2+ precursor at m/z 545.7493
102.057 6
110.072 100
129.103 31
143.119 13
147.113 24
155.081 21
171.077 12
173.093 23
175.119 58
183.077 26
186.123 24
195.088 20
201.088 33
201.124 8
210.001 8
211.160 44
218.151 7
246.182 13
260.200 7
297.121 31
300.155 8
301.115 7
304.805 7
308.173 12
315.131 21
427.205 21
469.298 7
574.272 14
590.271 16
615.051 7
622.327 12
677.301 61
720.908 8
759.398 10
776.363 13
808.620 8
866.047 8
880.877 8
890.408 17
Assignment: EANVSFH[+15.9949]DR (unlikely)
Observed mass: 1089.484 Da
Peak identities:
102.057 6 a(1)
110.072 100 immonium H
129.103 31 ?
143.119 13 ?
147.113 24 ?
155.081 21 ?
171.077 12 ?
173.093 23 a(2)
175.119 58 y(1)
183.077 26 b(2)-H2O
186.123 24 ?
195.088 20 ?
201.088 33 b(2)
201.124 8 ?
210.001 8 ?
211.160 44 ?
218.151 7 ?
246.182 13 ?
260.200 7 ?
297.121 31 b(3)-H2O
300.155 8 ?
301.115 7 ?
304.805 7 ?
308.173 12 ?
315.131 21 b(3)
427.205 21 ?
469.298 7 ?
574.272 14 ?
590.271 16 y(4)
615.051 7 ?
622.327 12 ?
677.301 61 y(5)
720.908 8 ?
759.398 10 ?
776.363 13 y(6)
808.620 8 ?
866.047 8 ?
880.877 8 ?
890.408 17 y(7)

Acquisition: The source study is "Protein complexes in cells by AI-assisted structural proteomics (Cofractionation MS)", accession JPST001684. Organism(s): Bacillus subtilis subsp. subtilis str. 168. Experimental condition: strain: 168. Protease used: trypsin. Recorded on Q Exactive.